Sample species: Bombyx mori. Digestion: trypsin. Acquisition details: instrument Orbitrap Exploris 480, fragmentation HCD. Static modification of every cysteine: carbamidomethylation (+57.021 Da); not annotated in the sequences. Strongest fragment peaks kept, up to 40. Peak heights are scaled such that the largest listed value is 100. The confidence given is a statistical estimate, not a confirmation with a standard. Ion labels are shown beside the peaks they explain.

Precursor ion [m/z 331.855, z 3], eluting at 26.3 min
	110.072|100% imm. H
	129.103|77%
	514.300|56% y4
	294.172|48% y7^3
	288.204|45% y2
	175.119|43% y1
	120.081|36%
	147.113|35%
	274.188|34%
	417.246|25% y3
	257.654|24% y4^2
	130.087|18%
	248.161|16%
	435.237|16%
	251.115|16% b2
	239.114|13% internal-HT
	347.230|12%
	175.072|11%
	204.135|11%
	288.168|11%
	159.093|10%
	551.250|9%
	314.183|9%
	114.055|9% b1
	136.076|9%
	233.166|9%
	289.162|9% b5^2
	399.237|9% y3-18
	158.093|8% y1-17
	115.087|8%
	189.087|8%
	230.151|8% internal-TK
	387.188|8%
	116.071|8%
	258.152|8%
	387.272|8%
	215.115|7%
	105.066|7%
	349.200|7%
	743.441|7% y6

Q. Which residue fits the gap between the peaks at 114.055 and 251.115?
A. Here the gap is 137.060, a match for histidine (H) with its residue mass of 137.059.

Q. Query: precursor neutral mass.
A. It comes to 992.543 Da, via (m/z − 1.00728) × 3.

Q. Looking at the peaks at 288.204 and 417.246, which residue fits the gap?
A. A gap of 129.042 fits glutamate (E), residue mass 129.043.

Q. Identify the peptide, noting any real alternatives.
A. [+42.0106]-AHTKPEIR - almost certain, 99%